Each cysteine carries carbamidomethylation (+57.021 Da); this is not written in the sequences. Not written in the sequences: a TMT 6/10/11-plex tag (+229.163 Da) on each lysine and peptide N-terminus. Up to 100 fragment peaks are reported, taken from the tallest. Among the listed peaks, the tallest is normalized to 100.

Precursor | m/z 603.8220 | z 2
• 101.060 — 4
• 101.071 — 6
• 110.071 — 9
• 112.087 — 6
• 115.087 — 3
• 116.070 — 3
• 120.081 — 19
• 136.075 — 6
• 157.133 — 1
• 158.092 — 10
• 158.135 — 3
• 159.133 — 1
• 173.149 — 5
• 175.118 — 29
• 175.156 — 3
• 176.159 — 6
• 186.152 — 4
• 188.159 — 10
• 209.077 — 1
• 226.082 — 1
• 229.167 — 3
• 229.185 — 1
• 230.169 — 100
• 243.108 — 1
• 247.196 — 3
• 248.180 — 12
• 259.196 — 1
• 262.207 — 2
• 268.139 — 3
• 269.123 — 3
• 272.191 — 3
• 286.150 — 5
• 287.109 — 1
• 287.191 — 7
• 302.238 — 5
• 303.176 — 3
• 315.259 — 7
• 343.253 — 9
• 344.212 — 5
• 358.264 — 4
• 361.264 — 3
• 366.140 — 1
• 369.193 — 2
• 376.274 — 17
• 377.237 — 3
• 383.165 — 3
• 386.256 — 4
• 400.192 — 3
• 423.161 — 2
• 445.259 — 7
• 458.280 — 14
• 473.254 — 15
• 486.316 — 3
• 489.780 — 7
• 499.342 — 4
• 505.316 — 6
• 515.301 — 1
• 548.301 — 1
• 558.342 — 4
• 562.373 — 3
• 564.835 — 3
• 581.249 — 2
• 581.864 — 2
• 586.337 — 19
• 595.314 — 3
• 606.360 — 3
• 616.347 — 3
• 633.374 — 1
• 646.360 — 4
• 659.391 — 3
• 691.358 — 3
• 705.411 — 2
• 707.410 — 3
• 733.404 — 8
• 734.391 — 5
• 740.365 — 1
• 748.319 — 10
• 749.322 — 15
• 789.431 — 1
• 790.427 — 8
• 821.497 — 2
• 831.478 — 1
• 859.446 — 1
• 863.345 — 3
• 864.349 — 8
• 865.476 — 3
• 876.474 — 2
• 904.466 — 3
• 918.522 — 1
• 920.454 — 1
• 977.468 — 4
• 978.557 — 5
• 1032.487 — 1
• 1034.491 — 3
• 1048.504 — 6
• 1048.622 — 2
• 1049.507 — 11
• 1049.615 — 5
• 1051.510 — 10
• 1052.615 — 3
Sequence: GGELFGNQR
How sure: confident, 99%
Could also be: none in contention
Mods: only the fixed ones | Molecular formula: C49[13C]4H84N15[15N]O16 | Monoisotopic mass: 1205.6356 Da | Share of listed intensity explained: 46% | Bonds covered: 8 of 8 | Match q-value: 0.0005 | Stretches of unproven order: none
What each peak is: 230.169 (cleaved tag), 175.118 (y1), 586.337 (b4), 120.081 (immonium F), 473.254 (b3), 158.092 (y1-NH3), 790.427 (b6), 733.404 (b5), 287.191 (b1), 445.259 (a3), 112.087 (immonium R-NH3), 101.071 (immonium Q), 286.150 (y2-NH3), 734.391 (y6), 344.212 (b2), 558.342 (a4), 303.176 (y2), 904.466 (b7), 595.314 (prec-NH3^2), 400.192 (y3-NH3), 705.411 (a5), 876.474 (a7), 259.196 (a1), 920.454 (y8)

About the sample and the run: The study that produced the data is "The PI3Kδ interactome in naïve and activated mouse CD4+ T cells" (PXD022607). Organism(s): Mus musculus. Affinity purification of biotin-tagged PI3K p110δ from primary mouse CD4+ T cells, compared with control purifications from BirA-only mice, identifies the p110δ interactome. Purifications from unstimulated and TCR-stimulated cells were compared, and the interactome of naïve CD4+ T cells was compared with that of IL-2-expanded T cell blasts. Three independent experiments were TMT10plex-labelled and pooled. Sample conditions: material: CD4+ T cell blasts; extract: streptavidin affinity purification; mixed: p110δ-AviTag vs control pull-down, unstimulated vs TCR-stimulated. Proteins were subjected to digestion with trypsin. Spectra from Q Exactive Plus, fragmentation method HCD.